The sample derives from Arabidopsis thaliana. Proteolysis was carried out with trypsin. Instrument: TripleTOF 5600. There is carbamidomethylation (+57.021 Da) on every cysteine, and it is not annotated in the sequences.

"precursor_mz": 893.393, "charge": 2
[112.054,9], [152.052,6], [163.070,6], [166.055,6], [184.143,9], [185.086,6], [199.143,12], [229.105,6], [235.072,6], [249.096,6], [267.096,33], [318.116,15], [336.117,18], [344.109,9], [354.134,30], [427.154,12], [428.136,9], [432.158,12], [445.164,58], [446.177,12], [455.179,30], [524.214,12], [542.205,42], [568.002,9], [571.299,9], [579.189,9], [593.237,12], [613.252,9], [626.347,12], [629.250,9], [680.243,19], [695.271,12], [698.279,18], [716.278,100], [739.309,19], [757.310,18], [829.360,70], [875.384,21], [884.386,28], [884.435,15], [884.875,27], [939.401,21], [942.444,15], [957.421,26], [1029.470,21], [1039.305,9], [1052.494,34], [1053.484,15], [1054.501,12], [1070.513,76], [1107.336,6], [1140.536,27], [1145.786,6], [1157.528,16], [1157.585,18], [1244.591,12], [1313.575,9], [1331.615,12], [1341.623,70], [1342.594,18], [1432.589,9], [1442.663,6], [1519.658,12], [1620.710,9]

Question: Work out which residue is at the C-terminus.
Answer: M, methionine.

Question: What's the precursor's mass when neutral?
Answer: 1784.771 Da; that is (m/z − 1.00728) times 2.

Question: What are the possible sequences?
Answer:
  DNNTPSQSIISSSTSTM[Oxidation] (almost certain)

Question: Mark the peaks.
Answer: 166.055 [y1], 267.096 [y2], 336.117 [y3-H2O], 354.134 [y3], 427.154 [b4-H2O], 428.136 [b4-NH3], 445.164 [b4], 455.179 [y4], 524.214 [b5-H2O], 542.205 [y5], 626.347 [int. PSQSII], 629.250 [b6], 698.279 [y7-H2O], 716.278 [y7], 739.309 [b7-H2O], 757.310 [b7], 829.360 [y8], 884.386 [parent-H2O²⁺], 884.875 [parent-NH3²⁺], 939.401 [b9-H2O], 942.444 [y9], 957.421 [b9], 1029.470 [y10], 1052.494 [b10-H2O], 1053.484 [b10-NH3], 1070.513 [b10], 1140.536 [b11-NH3], 1157.528 [b11], 1244.591 [b12], 1313.575 [b13-H2O], 1331.615 [b13], 1341.623 [y13], 1442.663 [y14], 1519.658 [b15], 1620.710 [b16]

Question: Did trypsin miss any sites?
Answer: No.